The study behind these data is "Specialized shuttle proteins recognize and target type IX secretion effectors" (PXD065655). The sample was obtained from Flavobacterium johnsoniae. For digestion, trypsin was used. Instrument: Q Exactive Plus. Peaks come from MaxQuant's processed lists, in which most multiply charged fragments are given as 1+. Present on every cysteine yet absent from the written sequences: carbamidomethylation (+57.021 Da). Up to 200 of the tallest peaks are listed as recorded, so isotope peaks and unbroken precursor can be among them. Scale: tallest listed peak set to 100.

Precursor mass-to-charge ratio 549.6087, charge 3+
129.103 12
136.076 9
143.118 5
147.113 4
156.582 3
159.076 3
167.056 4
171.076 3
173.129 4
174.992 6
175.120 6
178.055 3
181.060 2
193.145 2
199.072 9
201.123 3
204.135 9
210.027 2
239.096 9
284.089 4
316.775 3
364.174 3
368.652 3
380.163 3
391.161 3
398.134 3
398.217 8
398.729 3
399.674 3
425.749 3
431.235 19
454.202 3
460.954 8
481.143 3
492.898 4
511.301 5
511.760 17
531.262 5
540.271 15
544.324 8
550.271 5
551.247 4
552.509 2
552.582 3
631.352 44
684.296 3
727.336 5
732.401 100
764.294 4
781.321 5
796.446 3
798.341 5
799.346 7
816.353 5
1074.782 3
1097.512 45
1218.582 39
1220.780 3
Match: ESEKNNNVTSIQQR
Probability correct: 0.90
Calculated mass: 1645.8020 Da; Bond coverage: 6 of 13; Source protein: LysM domain-containing protein (SAMN05444388_105125, A0A1M5NU33); Position in protein: 424-437; Species: Flavobacterium johnsoniae; Residues the ladder does not order: E1-N7
Assignments: 173.13 int(VT-CO) | 175.12 y1+ | 199.07 b2-H2O+ | 201.12 int(VT) | 399.67 b7-H2O++ | 431.24 y3+ | 544.32 y4+ | 631.35 y5+ | 684.30 b6-H2O+ | 732.40 y6+ | 798.34 b7-H2O+ | 816.35 b7+